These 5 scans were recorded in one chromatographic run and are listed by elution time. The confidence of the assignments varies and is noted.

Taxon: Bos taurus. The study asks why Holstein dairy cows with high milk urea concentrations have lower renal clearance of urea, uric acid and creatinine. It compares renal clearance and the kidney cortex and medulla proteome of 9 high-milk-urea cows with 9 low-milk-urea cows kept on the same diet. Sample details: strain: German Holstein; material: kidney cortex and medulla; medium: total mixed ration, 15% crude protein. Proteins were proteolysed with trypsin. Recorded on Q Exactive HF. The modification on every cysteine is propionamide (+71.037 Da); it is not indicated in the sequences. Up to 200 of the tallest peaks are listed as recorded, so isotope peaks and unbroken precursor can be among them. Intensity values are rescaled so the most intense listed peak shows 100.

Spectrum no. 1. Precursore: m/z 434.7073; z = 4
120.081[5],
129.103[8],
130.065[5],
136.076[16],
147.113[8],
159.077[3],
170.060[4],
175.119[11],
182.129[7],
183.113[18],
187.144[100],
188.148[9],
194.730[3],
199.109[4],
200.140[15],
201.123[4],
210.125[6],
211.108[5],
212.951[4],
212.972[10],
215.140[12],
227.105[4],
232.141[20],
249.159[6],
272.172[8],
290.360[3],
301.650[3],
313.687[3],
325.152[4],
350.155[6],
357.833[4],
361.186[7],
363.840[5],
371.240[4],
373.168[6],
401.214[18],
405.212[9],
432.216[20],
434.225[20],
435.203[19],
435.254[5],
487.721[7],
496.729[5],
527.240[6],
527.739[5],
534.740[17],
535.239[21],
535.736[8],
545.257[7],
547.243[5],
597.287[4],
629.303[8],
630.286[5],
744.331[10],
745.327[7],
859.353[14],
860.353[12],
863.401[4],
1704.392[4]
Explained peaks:
- immonium Y, 136.076
- y1, 175.119
- a2, 249.159
- y9+++, 363.840
- b3, 405.212
- y8-H2O++, 487.721
- y8++, 496.729
- y9++, 545.257
- y5, 629.303
- b5-NH3, 630.286
- y7, 863.401
Call: IYQQNPEAYSHTER
How sure: 90%
Matched intensity: 14%
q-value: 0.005
Organism: Bos taurus
Order taken from the database: I1-Q3, Q4-N5, A8-Y9, S10-E13

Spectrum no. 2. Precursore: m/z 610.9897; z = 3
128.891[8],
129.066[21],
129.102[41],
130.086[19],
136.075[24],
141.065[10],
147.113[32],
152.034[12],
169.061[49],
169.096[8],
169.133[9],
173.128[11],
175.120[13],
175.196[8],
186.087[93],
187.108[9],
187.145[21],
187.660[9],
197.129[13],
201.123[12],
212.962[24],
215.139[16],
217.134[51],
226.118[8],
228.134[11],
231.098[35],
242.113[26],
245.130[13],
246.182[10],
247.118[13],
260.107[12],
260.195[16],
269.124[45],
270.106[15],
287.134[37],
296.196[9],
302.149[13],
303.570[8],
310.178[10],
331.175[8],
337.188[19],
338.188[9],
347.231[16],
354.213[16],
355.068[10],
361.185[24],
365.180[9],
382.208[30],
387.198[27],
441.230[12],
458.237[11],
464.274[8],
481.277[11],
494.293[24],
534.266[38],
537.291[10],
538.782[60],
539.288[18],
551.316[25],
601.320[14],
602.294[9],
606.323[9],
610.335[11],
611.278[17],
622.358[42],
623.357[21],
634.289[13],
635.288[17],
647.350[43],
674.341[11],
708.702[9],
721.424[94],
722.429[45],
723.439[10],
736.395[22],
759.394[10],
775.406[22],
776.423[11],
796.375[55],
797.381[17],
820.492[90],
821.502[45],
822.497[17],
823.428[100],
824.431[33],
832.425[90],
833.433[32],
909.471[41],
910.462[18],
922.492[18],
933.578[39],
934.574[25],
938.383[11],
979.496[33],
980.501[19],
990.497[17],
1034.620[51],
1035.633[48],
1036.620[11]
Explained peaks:
- b2, 129.066
- y1-H2O, 129.102
- y1-NH3, 130.086
- y1, 147.113
- b3, 260.107
- y2, 260.195
- y5, 551.316
- y6, 622.358
- y6 isotope, 623.357
- y7, 736.395
- b8, 796.375
- b8 isotope, 797.381
- y8, 823.428
- y8 isotope, 824.431
- b9, 909.471
- y9, 922.492
Call: GAMLTHANIVSNASGFLK
How sure: 99%
Matched intensity: 21%
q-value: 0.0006
Organism: Bos taurus
Order taken from the database: G1-A2, L4-N8, S14-F16
Probably mixed in: GQTLVVQFTVK (2+, m/z 610.36): b2 186.087, y2 246.182, b3 287.134, y3 347.231, y4 494.293, y6 721.424, y7 820.492, y8 933.578, y9 1034.620

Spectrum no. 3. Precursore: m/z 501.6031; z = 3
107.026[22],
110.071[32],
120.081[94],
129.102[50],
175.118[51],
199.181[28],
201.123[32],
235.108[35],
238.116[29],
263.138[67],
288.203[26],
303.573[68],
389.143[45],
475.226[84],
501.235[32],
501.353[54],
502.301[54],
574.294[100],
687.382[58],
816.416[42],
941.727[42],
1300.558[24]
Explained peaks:
- immonium F, 120.081
- y1, 175.118
- y4++, 238.116
- y4, 475.226
- b6, 574.294
- b7, 687.382
- b8, 816.416
Call: NAGLAFIELVNEGR
How sure: 90%
Matched intensity: 43%
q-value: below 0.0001
Organism: Bos taurus
Order taken from the database: N1-F6, L9-V10, N11-G13

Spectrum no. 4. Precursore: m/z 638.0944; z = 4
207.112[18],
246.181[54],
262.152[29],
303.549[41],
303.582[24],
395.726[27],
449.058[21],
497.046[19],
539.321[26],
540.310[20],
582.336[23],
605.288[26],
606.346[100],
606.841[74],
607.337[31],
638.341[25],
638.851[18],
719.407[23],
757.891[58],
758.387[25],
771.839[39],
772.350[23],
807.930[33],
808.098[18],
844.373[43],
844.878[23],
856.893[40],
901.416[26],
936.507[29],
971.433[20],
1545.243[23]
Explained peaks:
- y2, 246.181
- b6, 539.321
- y11++, 606.346
- b8-H2O, 719.407
- y14++, 757.891
- y14++ isotope, 758.387
- b10, 936.507
Call: APSVALPTAQVSTDPGHFSVLLDVK
How sure: 60%

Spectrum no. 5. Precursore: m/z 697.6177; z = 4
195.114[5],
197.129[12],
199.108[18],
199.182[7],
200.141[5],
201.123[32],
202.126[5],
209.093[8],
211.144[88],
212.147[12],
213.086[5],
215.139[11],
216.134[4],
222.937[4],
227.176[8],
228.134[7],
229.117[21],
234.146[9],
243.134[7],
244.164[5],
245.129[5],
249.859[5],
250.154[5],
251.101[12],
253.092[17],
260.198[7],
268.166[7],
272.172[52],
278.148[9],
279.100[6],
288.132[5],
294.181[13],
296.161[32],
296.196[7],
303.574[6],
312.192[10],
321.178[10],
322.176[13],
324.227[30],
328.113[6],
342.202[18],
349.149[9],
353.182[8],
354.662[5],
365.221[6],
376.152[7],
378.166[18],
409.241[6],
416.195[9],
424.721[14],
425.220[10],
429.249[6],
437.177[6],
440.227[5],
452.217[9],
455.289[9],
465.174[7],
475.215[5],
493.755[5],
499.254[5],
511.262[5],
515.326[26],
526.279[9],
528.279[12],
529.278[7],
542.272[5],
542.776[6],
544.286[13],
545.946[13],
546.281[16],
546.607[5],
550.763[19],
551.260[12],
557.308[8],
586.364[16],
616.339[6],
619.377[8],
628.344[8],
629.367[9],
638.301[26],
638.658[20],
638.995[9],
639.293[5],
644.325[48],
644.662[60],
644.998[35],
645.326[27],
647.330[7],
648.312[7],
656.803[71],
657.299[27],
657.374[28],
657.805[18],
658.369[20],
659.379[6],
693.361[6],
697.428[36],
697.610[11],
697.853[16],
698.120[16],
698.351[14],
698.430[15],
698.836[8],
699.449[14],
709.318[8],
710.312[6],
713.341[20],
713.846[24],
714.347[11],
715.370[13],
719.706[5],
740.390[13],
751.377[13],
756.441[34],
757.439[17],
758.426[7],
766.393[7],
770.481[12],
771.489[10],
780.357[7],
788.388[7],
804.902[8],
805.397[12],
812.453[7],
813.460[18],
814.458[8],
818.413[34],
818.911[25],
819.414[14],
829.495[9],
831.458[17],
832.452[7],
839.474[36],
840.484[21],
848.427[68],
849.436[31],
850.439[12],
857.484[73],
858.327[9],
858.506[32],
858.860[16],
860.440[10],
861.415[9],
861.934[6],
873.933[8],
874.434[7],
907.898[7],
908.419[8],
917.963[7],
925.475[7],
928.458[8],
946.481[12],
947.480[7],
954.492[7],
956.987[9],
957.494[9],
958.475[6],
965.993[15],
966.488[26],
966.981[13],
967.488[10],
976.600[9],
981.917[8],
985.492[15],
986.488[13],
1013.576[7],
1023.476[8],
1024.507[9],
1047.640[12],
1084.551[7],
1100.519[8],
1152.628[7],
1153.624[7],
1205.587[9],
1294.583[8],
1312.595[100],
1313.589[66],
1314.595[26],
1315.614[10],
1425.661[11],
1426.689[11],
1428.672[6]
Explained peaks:
- int. PP, 195.114
- int. TI-H2O, 197.129
- int. TP, 199.108
- int. II-CO, 199.182
- b2, 200.141
- int. VT, 201.123
- int. VT isotope, 202.126
- int. PI, 211.144
- int. PI isotope, 212.147
- int. PD, 213.086
- int. TI, 215.139
- y2-H2O, 216.134
- int. II, 227.176
- y2, 234.146
- int. DH, 253.092
- int. TPP-H2O, 278.148
- int. WT, 288.132
- int. TPI-H2O, 294.181
- int. TPP, 296.161
- int. TPI, 312.192
- y3, 321.178
- int. PII, 324.227
- int. PDD, 328.113
- int. PTPI, 409.241
- int. AGWT, 416.195
- y7++, 424.721
- y7++ isotope, 425.220
- b8++, 429.249
- y4, 452.217
- int. PDDH, 465.174
- b5-H2O, 526.279
- b5, 544.286
- y14+++, 545.946
- y14+++ isotope, 546.281
- y9++, 550.763
- y9++ isotope, 551.260
- b12-H2O++, 616.339
- int. PPTPII, 619.377
- y5, 638.301
- y17+++, 644.325
- y17+++ isotope, 644.662
- y17+++ 2nd isotope, 644.998
- y11++, 656.803
- y11++ isotope, 657.299
- b6, 657.374
- y11++ 2nd isotope, 657.805
- p-NH3++++, 693.361
- y12++, 713.341
- y12++ isotope, 713.846
- y12++ 2nd isotope, 714.347
- y6, 751.377
- b7, 756.441
- b7 isotope, 757.439
- y14++, 818.413
- y14++ isotope, 818.911
- y14++ 2nd isotope, 819.414
- a8, 829.495
- b8-H2O, 839.474
- b8-H2O isotope, 840.484
- y7, 848.427
- y7 isotope, 849.436
- y7 2nd isotope, 850.439
- b8, 857.484
- y15-NH3++, 860.440
- y17-H2O++, 956.987
- y17-H2O++ isotope, 957.494
- y17++, 965.993
- y17++ isotope, 966.488
- y17++ 2nd isotope, 966.981
- y17++ 3rd isotope, 967.488
- y8, 985.492
- y8 isotope, 986.488
- y9, 1100.519
- b11, 1152.628
- b11 isotope, 1153.624
- y11-H2O, 1294.583
- y11, 1312.595
- y11 isotope, 1313.589
- y11 2nd isotope, 1314.595
- y12, 1425.661
Call: KAGWTIVTPPTPIIPDDHPLWMSSK
How sure: 99%
Matched intensity: 61%
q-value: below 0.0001
Order taken from the database: K1-A2, G3-T5, P9-T11, P12-I13, P15-D16, S24-K25